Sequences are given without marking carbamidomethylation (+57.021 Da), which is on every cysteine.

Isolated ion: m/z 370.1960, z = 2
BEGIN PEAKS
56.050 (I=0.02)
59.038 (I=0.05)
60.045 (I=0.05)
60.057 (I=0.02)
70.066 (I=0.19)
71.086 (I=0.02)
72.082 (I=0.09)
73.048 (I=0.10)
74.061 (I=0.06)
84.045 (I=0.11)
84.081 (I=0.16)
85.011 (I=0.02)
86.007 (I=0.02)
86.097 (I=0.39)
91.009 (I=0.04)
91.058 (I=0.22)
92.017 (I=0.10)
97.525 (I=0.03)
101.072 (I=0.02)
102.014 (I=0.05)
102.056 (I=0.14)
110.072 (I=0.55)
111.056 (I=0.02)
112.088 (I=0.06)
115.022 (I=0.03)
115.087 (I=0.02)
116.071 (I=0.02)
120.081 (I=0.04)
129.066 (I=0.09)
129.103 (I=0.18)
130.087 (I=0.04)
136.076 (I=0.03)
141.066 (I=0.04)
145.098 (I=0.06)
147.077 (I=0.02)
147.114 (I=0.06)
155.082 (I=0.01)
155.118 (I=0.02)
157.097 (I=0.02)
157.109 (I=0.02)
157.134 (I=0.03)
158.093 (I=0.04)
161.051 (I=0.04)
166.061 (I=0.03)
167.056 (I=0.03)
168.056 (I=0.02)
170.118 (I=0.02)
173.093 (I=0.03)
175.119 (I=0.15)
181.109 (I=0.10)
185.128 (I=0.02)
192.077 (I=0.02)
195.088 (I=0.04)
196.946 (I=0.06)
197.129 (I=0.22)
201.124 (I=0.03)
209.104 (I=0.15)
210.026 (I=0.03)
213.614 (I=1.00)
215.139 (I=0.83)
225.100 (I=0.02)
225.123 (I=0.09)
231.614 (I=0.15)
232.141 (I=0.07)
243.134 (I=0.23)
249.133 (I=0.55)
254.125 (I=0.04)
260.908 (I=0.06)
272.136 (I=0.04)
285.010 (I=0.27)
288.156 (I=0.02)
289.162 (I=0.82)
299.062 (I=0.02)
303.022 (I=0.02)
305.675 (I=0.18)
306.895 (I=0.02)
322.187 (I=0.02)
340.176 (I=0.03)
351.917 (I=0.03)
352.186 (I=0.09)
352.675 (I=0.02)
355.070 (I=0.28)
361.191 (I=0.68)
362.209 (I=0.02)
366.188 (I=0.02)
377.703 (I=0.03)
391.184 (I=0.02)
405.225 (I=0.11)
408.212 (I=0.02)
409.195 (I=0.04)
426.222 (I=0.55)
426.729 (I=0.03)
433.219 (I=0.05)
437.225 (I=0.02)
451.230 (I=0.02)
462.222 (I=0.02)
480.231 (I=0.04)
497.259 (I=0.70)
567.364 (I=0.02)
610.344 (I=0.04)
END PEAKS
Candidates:
1) ELAHGGR [80%]
2) EIAHGGR [15%]
Mass alone cannot separate the I and L versions.
Observed mass: 738.377 Da
Assignments, taking the likeliest candidate: 213.614 -> y4 2+, 215.139 -> a2, 289.162 -> y3, 497.259 -> y5, 361.191 -> parent-H2O 2+, 110.072 -> immonium H, 249.133 -> y5 2+, 426.222 -> y4, 86.097 -> immonium L/I, 243.134 -> b2, 305.675 -> y6 2+, 175.119 -> y1, 209.104 -> int AH, 102.056 -> a1, 84.045 -> immonium E-H2O, 181.109 -> int AH-CO, 225.123 -> b2-H2O, 232.141 -> y2, 112.088 -> immonium R-NH3, 433.219 -> b4-H2O, 195.088 -> int HG, 158.093 -> y1-NH3, 480.231 -> y5-NH3, 272.136 -> y3-NH3, 610.344 -> y6, 409.195 -> y4-NH3, 157.134 -> int LA-CO, 322.187 -> int LAH, 185.128 -> int LA, 451.230 -> b4, 157.109 -> y1-H2O, 408.212 -> y4-H2O

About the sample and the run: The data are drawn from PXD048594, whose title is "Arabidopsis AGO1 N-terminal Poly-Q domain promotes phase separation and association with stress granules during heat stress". The sample material stems from Arabidopsis thaliana. The sample: material: seedlings, GFP immunoprecipitate. Proteolytic enzyme: trypsin. Acquired on Q Exactive Plus.